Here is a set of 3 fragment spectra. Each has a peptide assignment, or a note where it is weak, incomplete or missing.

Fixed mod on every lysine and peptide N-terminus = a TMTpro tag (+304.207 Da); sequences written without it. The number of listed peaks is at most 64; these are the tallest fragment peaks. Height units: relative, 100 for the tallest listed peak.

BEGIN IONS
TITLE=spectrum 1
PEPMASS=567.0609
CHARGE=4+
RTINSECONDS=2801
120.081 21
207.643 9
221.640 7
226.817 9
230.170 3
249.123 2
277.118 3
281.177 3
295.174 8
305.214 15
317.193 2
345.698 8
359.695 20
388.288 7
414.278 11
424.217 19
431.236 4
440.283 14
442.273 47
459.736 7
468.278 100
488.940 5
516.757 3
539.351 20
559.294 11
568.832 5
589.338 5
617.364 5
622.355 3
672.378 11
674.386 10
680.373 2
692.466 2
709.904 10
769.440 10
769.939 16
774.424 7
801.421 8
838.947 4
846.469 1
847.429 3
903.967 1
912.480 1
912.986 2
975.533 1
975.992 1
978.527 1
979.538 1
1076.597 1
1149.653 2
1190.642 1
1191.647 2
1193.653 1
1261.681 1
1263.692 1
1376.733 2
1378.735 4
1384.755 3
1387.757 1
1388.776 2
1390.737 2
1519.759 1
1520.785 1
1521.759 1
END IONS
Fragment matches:
- 120.08: imm F
- 221.64: b(1)++
- 249.12: int(FE-CO)
- 277.12: int(FE)
- 295.17: b(2)++
- 305.21: intact tag
- 317.19: y(3)
- 359.70: b(3)++
- 414.28: a(1)
- 424.22: b(4)++
- 431.24: y(4)
- 442.27: b(1)
- 459.74: b(5)++
- 488.94: b(7)+++
- 516.76: b(6)++
- 559.29: y(5)
- 589.34: b(2)
- 617.36: y(8)++
- 672.38: y(6)
- 674.39: y(9)++
- 709.90: y(10)++
- 774.42: y(11)++
- 801.42: y(7)
- 838.95: y(12)++
- 847.43: b(4)
- 903.97: y(13)-NH3++
- 912.48: y(13)++
- 912.99: y(13)++ isotope
Match: HFEEANKELQNAAR, probability 0.99

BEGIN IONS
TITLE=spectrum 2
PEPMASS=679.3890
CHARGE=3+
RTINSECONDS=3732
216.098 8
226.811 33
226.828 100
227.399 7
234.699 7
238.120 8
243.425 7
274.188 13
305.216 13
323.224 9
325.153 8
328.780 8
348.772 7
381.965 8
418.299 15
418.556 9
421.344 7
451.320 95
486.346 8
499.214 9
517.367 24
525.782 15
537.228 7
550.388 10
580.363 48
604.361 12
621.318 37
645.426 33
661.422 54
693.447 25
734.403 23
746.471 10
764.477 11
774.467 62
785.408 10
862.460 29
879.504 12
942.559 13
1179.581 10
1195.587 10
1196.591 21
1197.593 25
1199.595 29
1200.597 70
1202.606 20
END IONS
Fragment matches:
- 305.22: intact tag
- 418.30: b(1)
- 451.32: y(1)
- 499.21: int(PASQD)
- 517.37: b(2)
- 580.36: y(2)
- 645.43: b(3)
- 693.45: y(3)
- 746.47: y(4)-H2O
- 764.48: y(4)
- 774.47: b(4)
- 879.50: y(5)
- 942.56: b(6)
Match: LVQEPASQDALEK, probability 0.50; or IVQEPASQDALEK, probability 0.50

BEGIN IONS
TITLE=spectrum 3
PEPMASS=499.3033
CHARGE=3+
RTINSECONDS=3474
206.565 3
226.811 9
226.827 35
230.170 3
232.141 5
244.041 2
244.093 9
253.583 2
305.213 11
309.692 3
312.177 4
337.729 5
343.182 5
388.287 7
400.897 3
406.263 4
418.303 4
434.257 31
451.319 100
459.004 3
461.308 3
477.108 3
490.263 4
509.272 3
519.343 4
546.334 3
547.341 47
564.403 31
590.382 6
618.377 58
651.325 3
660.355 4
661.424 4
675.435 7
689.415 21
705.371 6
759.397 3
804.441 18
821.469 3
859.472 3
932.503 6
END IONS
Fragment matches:
- 244.09: int(DQ)
- 305.21: intact tag
- 406.26: a(1)
- 434.26: b(1)
- 451.32: y(1)
- 519.34: a(2)
- 547.34: b(2)
- 564.40: y(2)
- 590.38: a(3)
- 618.38: b(3)
- 661.42: a(4)
- 675.44: y(3)-NH3
- 689.42: b(4)
- 804.44: b(5)
- 932.50: b(6)
Match: ELAADQLK, probability 0.85; or ELAADQIK, probability 0.10

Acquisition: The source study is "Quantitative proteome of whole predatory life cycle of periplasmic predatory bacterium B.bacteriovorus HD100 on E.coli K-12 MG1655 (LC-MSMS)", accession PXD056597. Organism(s): Bdellovibrio bacteriovorus HD100. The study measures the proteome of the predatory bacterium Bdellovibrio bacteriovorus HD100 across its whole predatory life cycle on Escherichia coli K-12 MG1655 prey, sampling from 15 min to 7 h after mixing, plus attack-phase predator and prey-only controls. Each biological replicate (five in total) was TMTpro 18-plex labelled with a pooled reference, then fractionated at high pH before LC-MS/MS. The digest was prepared with trypsin. What were the spectra measured on? Orbitrap Fusion Lumos.